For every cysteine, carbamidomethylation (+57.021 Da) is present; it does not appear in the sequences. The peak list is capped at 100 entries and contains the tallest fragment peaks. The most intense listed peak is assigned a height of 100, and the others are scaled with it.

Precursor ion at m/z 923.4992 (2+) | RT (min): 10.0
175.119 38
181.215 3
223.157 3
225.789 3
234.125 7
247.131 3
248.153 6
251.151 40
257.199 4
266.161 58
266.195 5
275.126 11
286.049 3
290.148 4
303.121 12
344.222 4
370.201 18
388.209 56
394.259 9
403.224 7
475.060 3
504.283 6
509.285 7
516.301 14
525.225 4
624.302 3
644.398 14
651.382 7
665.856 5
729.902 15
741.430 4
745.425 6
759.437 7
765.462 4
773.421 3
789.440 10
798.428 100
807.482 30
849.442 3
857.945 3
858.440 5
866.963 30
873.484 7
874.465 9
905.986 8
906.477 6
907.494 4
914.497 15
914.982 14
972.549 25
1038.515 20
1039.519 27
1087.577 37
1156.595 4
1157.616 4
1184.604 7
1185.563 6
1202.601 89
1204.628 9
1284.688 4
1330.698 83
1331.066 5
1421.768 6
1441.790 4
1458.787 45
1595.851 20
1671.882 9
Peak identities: 175.119: y1, 290.148: y2, 403.224: y3, 504.283: y4, 745.425: y6, 873.484: y7, 972.549: y8, 1087.577: y9, 1202.601: y10, 1330.698: y11, 665.856: y11^2, 1458.787: y12, 729.902: y12^2, 1595.851: y13, 798.428: y13^2, 866.963: y14^2, 251.151: b2, 388.209: b3, 516.301: b4, 644.398: b5, 759.437: b6, 874.465: b7, 1671.882: b14, 1184.604: y10-H2O, 1185.563: y10-NH3, 1441.790: y12-NH3, 857.945: y14-H2O^2, 858.440: y14-NH3^2, 370.201: b3-H2O, 223.157: a2, 914.497: parent-H2O^2, 914.982: parent-NH3^2, 247.131: internal-HH-CO, 257.199: internal-KK, 266.161: internal-HK, 275.126: internal-HH, 394.259: internal-HKK, 509.285: internal-HKKN[+0.9840]
Sequence: IHHKKN[+0.9840]DVQQLTLDR, probability 0.99
Calculated mass: 1844.9857 Da | Error: -1.0 ppm | Intensity explained: 80% | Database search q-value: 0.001 | Observed mass: 1844.984 Da | Stretches of unproven order: Q10-L11

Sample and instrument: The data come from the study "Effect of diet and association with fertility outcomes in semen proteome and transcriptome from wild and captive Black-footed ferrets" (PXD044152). This sample is of Mustela nigripes origin. The sample: material: semen (pooled by diet group); method: C18 nanoLC 60 min, Orbitrap Exploris 480, data-dependent acquisition. The protein sample was treated with trypsin for digestion.